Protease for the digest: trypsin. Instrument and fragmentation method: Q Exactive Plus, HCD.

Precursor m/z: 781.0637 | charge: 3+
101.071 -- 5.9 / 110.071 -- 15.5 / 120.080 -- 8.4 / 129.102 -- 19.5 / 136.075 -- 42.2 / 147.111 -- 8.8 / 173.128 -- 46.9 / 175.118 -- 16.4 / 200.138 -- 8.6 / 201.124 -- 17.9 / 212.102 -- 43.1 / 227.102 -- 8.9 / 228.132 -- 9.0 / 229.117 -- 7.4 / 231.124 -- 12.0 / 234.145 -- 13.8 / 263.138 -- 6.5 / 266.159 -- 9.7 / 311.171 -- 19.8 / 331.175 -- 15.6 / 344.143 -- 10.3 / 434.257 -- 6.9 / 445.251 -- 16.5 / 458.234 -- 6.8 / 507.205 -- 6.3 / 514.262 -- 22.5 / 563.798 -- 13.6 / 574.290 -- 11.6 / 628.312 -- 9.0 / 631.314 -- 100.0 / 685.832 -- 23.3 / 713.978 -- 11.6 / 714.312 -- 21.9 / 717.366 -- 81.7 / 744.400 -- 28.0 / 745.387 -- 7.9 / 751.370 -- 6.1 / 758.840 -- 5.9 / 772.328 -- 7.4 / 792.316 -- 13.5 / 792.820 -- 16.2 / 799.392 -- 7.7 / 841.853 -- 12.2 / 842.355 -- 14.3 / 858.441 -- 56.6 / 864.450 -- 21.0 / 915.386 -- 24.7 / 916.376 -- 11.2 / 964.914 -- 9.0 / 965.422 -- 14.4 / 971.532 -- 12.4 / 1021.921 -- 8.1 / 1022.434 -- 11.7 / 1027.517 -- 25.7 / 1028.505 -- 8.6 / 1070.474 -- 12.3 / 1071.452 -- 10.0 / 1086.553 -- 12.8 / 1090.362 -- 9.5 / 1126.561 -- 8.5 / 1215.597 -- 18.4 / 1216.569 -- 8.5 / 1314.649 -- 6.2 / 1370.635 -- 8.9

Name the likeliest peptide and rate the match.
1. KHPTADTLYVEDINIGEGNVR (firm)

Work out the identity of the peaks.
ion	m/z
Imm-H	110.071
Imm-Y	136.075
y1	175.118
IN-CO internal	200.138
VE-CO internal	201.124
IN internal	228.132
VE internal	229.117
YV internal	263.138
b2	266.159
VED internal	344.143
y4	445.251
YVED internal	507.205
b9++	514.262
b10++	563.798
y5	574.290
b11++	628.312
y6	631.314
b12++	685.832
y7	744.400
b7	751.370
b14++	799.392
y8	858.441
b8	864.450
y9	971.532
b9	1027.517
y10	1086.553
y11	1215.597
y12	1314.649
b12	1370.635

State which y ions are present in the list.
y1, y4, y5, y6, y7, y8, y9, y10, y11 and y12.

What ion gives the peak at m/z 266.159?
The ion b2 gives the peak at m/z 266.159; it corresponds to the first 2 residues (KH), charge 1+.

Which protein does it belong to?
tRNA-binding domain-containing protein (AXG93_2079s1140, A0A176VUW3), residues 282 to 302 (other genes whose proteins hold it: 1).

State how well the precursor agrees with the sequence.
Computed m/z 781.0643, giving -0.7 ppm error.